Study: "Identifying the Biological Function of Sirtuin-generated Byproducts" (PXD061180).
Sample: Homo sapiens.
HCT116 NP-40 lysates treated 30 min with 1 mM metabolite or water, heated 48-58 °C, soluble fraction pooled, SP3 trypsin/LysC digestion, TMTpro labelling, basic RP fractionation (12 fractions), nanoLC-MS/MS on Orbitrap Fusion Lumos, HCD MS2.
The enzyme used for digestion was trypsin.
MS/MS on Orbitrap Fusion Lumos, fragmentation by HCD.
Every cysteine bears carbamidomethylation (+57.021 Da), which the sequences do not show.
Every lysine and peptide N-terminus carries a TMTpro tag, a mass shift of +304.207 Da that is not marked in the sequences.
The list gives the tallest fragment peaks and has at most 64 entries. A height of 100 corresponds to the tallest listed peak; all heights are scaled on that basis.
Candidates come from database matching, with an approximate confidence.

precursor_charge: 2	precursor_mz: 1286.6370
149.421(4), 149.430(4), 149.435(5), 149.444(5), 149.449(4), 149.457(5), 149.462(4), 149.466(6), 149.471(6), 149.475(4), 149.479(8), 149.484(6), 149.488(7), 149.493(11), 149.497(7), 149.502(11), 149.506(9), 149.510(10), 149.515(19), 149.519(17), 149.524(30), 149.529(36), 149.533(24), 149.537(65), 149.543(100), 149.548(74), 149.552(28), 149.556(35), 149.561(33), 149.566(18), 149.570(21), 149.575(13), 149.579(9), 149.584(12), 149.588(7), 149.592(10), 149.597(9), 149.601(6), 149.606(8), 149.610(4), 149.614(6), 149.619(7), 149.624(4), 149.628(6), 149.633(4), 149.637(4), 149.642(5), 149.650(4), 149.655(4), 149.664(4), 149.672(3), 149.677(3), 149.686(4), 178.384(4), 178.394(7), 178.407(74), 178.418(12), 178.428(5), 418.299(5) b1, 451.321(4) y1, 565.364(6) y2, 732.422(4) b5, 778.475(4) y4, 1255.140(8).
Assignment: IGEGAYGM(ox)VCSAYDNVNK
Match confidence: 55%
Neutral mass: 2571.259 Da